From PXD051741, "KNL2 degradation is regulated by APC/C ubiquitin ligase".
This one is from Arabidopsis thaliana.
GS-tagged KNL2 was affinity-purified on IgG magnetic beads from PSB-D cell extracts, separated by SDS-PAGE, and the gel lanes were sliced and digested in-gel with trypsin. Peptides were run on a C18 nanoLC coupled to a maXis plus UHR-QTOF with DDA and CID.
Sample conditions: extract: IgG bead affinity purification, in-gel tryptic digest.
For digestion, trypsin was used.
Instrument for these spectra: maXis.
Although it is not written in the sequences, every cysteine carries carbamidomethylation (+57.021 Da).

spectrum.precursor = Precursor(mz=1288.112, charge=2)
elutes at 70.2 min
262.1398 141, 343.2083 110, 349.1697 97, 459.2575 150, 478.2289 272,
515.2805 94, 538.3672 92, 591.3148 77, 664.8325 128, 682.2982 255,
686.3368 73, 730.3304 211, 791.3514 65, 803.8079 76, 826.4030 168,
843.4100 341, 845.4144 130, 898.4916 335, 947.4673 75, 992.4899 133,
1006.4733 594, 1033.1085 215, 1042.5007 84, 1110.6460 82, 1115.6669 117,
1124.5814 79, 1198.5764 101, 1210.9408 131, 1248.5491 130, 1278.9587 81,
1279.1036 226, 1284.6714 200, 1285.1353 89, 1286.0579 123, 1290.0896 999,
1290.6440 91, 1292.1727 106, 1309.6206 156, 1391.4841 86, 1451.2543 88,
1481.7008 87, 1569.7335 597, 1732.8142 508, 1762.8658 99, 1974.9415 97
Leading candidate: AEELGTEIYPGFSASEVLFDASDK
Confidence: 90%
Theoretical neutral mass: 2574.2013 Da | Measured neutral mass: 2574.209 Da | Stretches of unproven order: A1-T6, P10-L18, F19-A21, D23-K24
Peak identities: 262.1398 [y2], 349.1697 [y3], 682.2982 [y6], 730.3304 [b7], 843.4100 [b8], 1006.4733 [b9], 1279.1036 [prec-H2O(2+)], 1569.7335 [y15], 1732.8142 [y16], 1974.9415 [y18]